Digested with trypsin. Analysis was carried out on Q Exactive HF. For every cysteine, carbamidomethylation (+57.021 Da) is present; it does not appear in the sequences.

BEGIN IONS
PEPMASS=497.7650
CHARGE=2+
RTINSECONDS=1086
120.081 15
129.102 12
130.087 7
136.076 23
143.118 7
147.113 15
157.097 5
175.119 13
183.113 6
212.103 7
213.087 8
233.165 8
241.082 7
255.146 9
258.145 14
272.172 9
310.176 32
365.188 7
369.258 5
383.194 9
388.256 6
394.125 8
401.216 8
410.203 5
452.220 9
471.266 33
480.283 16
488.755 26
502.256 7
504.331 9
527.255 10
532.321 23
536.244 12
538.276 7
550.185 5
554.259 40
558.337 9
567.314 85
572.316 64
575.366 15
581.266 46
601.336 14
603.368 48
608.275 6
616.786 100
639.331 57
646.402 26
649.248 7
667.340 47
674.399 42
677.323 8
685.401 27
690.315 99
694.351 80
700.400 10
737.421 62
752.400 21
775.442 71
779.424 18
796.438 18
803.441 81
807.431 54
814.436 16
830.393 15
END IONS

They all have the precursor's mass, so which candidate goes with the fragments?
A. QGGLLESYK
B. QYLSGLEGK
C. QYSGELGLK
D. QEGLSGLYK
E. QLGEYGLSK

Chosen: D (QEGLSGLYK). Ion types: b and y; matched: 3 for A, 1 for B, 1 for C, 5 for D and 2 for E.

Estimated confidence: 99%
Ions assigned:
- 129.102: y1-H2O
- 130.087: y1-NH3
- 136.076: Imm-Y
- 147.113: y1
- 241.082: b2-NH3
- 258.145: GLS internal
- 310.176: y2
- 410.203: b4-H2O
- 480.283: y4
- 488.755: parent-H2O²⁺
- 554.259: b6-H2O
- 567.314: y5
- 667.340: b7-H2O
- 737.421: y7